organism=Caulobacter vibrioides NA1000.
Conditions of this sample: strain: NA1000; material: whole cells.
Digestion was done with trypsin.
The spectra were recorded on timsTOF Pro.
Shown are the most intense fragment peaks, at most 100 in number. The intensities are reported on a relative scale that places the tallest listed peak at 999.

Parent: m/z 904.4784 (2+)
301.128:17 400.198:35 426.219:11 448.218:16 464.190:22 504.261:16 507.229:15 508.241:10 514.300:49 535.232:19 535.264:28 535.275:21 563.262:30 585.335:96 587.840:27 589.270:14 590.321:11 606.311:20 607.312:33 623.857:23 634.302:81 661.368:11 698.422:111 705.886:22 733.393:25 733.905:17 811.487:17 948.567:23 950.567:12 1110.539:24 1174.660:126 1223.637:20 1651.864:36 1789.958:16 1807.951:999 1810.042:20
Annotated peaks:
514.30,y4
585.34,y5
698.42,y6
948.57,y8
1174.66,y10
587.84,y10^2
733.39,y13^2
1651.86,y14
400.20,b4
563.26,b5
634.30,b6
1110.54,b10
1223.64,b11
535.26,a5
1807.95,parent
661.37,int PEHIIA
Interpretation: VGWGYAPEHIIAPIER (99%)
Monoisotopic mass: 1806.9417 Da
Residues whose order the peaks leave open: V1-G2, P7-E8, H9-I10, P13-R16